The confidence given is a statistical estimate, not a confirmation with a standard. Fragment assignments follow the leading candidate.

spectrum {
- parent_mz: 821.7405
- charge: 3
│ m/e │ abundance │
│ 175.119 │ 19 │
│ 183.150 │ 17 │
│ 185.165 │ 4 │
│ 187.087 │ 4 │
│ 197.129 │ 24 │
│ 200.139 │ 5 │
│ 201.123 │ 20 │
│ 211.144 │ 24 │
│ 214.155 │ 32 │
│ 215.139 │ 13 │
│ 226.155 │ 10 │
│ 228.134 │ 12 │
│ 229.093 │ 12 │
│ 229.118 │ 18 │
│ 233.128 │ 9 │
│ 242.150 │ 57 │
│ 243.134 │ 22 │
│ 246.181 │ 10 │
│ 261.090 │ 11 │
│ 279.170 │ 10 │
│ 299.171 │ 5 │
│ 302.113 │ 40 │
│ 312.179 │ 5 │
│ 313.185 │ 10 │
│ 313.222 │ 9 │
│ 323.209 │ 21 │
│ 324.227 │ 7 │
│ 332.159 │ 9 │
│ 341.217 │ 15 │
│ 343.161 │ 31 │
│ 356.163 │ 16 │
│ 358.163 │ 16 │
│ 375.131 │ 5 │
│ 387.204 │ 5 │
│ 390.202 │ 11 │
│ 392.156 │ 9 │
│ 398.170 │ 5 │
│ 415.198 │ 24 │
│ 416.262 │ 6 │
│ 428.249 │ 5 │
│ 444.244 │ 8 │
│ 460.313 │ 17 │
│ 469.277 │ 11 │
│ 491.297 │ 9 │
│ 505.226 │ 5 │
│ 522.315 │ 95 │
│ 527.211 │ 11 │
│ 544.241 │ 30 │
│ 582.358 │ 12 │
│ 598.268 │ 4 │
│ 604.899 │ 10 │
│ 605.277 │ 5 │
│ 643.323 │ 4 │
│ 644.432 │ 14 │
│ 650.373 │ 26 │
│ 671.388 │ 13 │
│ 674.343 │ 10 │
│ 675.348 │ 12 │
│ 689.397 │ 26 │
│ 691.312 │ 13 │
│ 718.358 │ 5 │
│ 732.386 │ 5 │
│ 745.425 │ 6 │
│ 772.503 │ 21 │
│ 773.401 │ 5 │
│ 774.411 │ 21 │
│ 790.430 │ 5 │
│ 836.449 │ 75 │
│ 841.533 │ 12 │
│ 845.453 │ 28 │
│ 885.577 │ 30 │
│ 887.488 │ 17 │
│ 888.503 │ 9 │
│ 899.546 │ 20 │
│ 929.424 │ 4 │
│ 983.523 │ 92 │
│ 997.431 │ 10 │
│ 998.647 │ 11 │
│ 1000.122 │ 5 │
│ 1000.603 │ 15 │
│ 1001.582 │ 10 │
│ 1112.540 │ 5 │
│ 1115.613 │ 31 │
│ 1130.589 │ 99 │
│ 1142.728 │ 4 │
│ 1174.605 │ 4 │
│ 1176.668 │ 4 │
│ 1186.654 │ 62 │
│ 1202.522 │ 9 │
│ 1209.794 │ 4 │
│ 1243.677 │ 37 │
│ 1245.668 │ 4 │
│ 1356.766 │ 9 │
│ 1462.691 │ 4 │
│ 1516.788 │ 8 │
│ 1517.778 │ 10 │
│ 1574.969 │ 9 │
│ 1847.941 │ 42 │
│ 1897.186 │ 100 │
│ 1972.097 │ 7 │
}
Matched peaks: 175.12 y1 +R | 312.18 y2 +H | 522.32 y4 +PL | 650.37 y5 +Q | 836.45 y6 +W | 983.52 y7 +F | 1130.59 y8 +F | 1243.68 y9 +L | 1356.77 y10 +L | 1516.79 y11 +C[Carbamidomethyl] | 1847.94 y14 +PYA | 242.15 b2 +QL | 356.16 b3-17 | 598.27 b5-18 | 929.42 b8-18 | 1462.69 b12-18 | 214.16 a2 | 332.16 int(PYA) | 375.13 int(MEN) | 387.20 int(C[Carbamidomethyl]LL) | 605.28 int(PYAC[Carbamidomethyl]L) | 718.36 int(PYAC[Carbamidomethyl]LL)
Rank 1: QLMENPYAC[Carbamidomethyl]LLFFWQPLHR
Probability correct: 0.99
Other possibilities: nothing close
Matched intensity: 37%; Backbone bonds with an ion: 12 of 18; Species: Nematostella vectensis; Neutral mass: 2462.200 Da; Stretches of unproven order: Q1-L2, M3-N5, P6-A8, P16-L17

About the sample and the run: Material from Nematostella vectensis was analysed. Peptides were produced with trypsin as the protease. Acquisition was done on Q Exactive. Note that fragments of known charge are reported as if singly charged.